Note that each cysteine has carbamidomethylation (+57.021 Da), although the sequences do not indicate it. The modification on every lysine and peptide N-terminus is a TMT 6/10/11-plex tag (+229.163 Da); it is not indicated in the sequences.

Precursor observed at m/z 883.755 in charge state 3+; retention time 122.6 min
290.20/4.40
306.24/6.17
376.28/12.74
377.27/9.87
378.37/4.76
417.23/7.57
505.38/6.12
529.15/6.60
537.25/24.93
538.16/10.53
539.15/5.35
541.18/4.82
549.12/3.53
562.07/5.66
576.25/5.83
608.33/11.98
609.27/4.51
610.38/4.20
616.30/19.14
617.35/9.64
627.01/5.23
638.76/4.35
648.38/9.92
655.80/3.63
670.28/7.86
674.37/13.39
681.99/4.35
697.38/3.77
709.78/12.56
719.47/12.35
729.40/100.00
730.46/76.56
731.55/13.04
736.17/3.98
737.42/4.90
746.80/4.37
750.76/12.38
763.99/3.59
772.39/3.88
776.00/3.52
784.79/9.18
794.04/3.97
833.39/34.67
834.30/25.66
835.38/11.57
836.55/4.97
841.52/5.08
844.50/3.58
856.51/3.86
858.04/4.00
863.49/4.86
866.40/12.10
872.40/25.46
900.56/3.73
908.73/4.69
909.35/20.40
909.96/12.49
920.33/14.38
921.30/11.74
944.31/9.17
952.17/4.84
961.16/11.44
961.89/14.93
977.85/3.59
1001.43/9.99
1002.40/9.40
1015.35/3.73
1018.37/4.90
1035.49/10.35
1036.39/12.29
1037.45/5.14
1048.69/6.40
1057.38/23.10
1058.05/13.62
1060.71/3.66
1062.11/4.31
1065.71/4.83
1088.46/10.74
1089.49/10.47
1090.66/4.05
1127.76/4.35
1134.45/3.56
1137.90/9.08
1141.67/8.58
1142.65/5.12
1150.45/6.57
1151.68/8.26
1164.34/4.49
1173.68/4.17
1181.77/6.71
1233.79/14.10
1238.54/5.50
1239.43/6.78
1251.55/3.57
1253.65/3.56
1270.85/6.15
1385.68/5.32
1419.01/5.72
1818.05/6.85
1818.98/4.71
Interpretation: SWIIPGGSIEETDDSPQACAMR (0.99)
Mods: only the fixed ones; Molecular formula: C109[13C]4H178N29[15N]O39S2; Monoisotopic mass: 2648.2413 Da; Matched intensity: 35%; Cleavages seen: 11 of 21; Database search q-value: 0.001; Neutral mass: 2648.243 Da; Order not fixed by the main ion series: S1-I3, P5-E11, C19-A20, M21-R22
What each peak is: 306.24: y2+, 537.25: y4+, 608.33: y5+, 736.17: y6+, 833.39: y7+, 417.23: y7++, 920.33: y8+, 1035.49: y9+, 1150.45: y10+, 1251.55: y11+, 961.16: y18++, 616.30: b3+, 729.40: b4+, 750.76: b12++, 909.35: b15++, 1057.38: b18++, 1018.37: y9-NH3+, 856.51: b14-H2O++, 538.16: y4+ iso1, 609.27: y5+ iso1, 617.35: b3+ iso1

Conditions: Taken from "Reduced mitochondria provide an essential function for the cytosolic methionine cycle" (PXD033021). The biological source of the sample is Paratrimastix pyriformis. Sample conditions: material: cells; tmt channels: differential centrifugation subcellular fractions (LOPIT). The enzyme used for digestion was trypsin. MS/MS on Orbitrap Fusion, fragmentation by CID. MS2 resolution: low (0.5 m/z tolerance).